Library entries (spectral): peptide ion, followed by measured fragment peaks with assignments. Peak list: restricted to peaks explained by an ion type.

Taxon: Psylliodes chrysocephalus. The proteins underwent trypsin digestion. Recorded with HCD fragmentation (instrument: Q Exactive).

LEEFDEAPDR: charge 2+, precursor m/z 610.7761
86.10 (82) imm. L/I
102.06 (26) imm. E
120.08 (20) imm. F
175.12 (33) y1
215.14 (100) a2
243.13 (98) b2
245.08 (9) internal-DE
370.17 (12) y3-NH3
372.18 (25) b3
387.20 (38) y3
458.24 (45) y4
587.28 (35) y5
702.31 (49) y6
849.37 (45) y7
960.41 (11) y8-H2O
978.42 (64) y8
1107.47 (13) y9
Probability correct: 0.99

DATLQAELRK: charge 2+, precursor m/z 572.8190
86.10 (48) imm. L/I
129.10 (44) y1-H2O
147.11 (39) y1
159.08 (67) a2
187.07 (100) b2
270.11 (33) b3-H2O
288.12 (52) b3
479.79 (29) y8++
616.38 (53) y5
744.44 (62) y6
857.52 (26) y7
Probability correct: 0.99

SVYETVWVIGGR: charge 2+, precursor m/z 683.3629
136.08 (100) imm. Y
159.11 (74) a2
173.13 (31) internal-TV-CO
175.12 (18) y1
187.11 (38) b2
201.12 (19) internal-TV
265.12 (20) internal-YE-CO
289.16 (33) y3
293.11 (35) internal-YE
350.17 (15) b3
376.15 (16) internal-YET-H2O
394.16 (15) internal-YET
402.25 (31) y4
501.32 (32) y5
687.39 (92) y6
786.46 (33) y7
887.51 (55) y8
1016.55 (38) y9
1179.61 (39) y10
Probability correct: 0.99

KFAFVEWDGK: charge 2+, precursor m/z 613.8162
102.06 (8) imm. E
120.08 (30) imm. F
129.10 (100) y1-H2O
130.09 (14) y1-NH3
147.11 (26) y1
159.09 (37) imm. W
204.13 (32) y2
319.16 (10) y3
505.24 (15) y4
605.30 (9) parent-NH3++
634.28 (13) y5
733.35 (12) y6
880.42 (14) y7
951.46 (30) y8
1098.53 (21) y9
Probability correct: 0.99

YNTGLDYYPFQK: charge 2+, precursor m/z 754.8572
120.08 (29) imm. F
129.10 (30) y1-H2O
130.09 (8) y1-NH3
136.08 (100) imm. Y
147.11 (22) y1
216.10 (8) internal-NT
258.14 (11) y2-NH3
261.09 (12) b2-NH3
275.17 (8) y2
278.11 (36) b2
373.18 (8) internal-PFQ
519.29 (71) y4
682.36 (14) y5
845.42 (11) y6
960.44 (26) y7
1073.53 (8) y8
1130.55 (15) y9
1231.60 (13) y10
Probability correct: 0.99

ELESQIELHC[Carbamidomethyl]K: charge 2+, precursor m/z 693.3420
102.06 (30) a1
129.10 (14) y1-H2O
147.11 (12) y1
215.14 (100) a2
216.10 (7) internal-SQ
217.08 (12) internal-ES
225.12 (40) b2-H2O
243.13 (45) b2
307.14 (52) y2
354.16 (25) b3-H2O
444.20 (38) y3
458.23 (7) internal-LESQ
507.75 (25) y8++
557.29 (35) y4
563.27 (20) y9-H2O++
569.26 (14) b5-H2O
572.28 (29) y9++
684.34 (61) parent-H2O++
686.33 (50) y5
799.41 (50) y6
910.45 (12) y7-NH3
1014.51 (56) y8
1143.55 (37) y9
Probability correct: 0.99